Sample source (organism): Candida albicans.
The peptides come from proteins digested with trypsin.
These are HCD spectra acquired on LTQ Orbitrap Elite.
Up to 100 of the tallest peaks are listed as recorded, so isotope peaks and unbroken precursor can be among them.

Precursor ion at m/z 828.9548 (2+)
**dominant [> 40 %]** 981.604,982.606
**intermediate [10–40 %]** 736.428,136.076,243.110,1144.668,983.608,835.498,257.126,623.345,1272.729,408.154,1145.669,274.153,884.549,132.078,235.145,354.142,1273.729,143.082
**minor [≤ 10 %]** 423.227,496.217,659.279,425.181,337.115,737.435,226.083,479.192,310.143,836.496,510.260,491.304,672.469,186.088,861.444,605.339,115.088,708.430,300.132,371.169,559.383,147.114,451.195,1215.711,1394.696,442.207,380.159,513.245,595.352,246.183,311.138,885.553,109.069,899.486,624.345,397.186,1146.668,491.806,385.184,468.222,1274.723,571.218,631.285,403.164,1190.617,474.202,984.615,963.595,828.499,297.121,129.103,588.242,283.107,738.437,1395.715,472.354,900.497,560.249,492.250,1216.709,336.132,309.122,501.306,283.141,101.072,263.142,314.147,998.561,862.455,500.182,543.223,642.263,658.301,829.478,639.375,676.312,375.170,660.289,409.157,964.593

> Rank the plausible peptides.
AANQGAYPPDLSLIVK
Probability: 99%
Alternative assignments: nothing close

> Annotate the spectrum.
y9 981.604, y9 M+1 982.606, imm. Y 136.076, int. NQ 243.110, y10 1144.668, y9 M+2 983.608, b3 257.126, int. PPDLSL 623.345, y12 1272.729, y10 M+1 1145.669, y8 884.549, y12 M+1 1273.729, b2 143.082, int. PPDL 423.227, b6-NH3 496.217, b7-NH3 659.279, b5-NH3 425.181, int. PPD 310.143, int. PPDLS 510.260, y9²⁺ 491.304, y6 672.469, int. AN 186.088, a2 115.088, int. NQG 300.132, int. ANQG 371.169, y5 559.383, y1 147.114, y11 1215.711, b14-NH3 1394.696, b5 442.207, b6 513.245, y2 246.183, y8 M+1 885.553, int. PPDLSL M+1 624.345, y10 M+2 1146.668, y9²⁺ M+1 491.806, b4 385.184, y12 M+2 1274.723, y9 M+3 984.615, y9-H2O 963.595, y1-H2O 129.103, y4 472.354, y11 M+1 1216.709, imm. Q 101.072, int. ANQ 314.147, b7-H2O 658.301, int. PDLSLI 639.375, b7 676.312, y9-H2O M+1 964.593

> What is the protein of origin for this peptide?
Cytochrome b-c1 complex catalytic subunit, mitochondrial (CYT1, A0A1D8PHA3), residues 148 to 163.